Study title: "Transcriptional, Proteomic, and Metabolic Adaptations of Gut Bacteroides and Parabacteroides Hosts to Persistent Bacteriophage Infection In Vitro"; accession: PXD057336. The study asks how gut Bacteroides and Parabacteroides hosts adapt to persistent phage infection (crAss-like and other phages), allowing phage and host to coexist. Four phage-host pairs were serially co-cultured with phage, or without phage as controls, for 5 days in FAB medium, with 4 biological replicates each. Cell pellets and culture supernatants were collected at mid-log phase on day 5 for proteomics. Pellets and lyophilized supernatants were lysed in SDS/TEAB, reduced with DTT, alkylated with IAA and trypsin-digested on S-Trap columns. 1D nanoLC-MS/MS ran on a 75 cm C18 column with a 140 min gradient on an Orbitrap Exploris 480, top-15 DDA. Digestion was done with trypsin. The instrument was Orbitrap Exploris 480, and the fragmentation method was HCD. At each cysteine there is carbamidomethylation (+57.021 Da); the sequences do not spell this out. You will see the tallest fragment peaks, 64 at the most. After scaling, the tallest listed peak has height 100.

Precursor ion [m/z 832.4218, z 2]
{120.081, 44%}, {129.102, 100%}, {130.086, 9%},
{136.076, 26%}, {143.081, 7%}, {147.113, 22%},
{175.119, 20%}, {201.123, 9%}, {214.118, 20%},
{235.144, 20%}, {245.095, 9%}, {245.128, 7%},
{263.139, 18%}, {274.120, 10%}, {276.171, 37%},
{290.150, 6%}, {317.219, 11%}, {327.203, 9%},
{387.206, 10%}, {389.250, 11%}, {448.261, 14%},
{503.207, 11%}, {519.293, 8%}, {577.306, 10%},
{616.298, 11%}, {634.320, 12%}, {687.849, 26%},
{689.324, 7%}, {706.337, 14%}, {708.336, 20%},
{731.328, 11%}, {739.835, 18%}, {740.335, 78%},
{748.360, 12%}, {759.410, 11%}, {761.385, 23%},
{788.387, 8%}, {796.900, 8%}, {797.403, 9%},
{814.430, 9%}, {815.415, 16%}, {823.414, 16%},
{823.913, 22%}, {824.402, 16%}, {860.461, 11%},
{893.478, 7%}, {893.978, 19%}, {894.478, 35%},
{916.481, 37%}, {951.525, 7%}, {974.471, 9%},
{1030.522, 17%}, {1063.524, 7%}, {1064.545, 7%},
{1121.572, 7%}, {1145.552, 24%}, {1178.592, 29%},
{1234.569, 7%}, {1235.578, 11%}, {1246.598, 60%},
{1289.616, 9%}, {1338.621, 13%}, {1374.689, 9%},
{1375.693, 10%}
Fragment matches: {"immonium F": 120.08, "y1-H2O+": 129.10, "y1-NH3+": 130.09, "b2+": 143.08, "y1+": 147.11, "b3+": 290.15, "y3+": 317.22, "y4+": 448.26, "b5+": 519.29, "y5+": 577.31, "b6+": 634.32, "y12++": 687.85, "y6-NH3+": 689.32, "b7+": 748.36, "y13++": 761.39, "y14-NH3++": 788.39, "y14++": 796.90, "y14++ isotope": 797.40, "parent-H2O++": 823.41, "parent-NH3++": 823.91, "y8+": 916.48, "y9+": 1030.52, "y10+": 1145.55, "y11+": 1246.60, "y12+": 1374.69, "y12+ isotope": 1375.69}
ID: AAFKTDNPIEEMGIK (near certain)
Modifications: none | Elemental formula: C73H118N18O24S | Monoisotopic mass: 1662.8287 Da | Mass error: +0.2 ppm | Intensity explained: 47% | Backbone bonds with an ion: 11 of 14 | Measured neutral mass: 1662.829 Da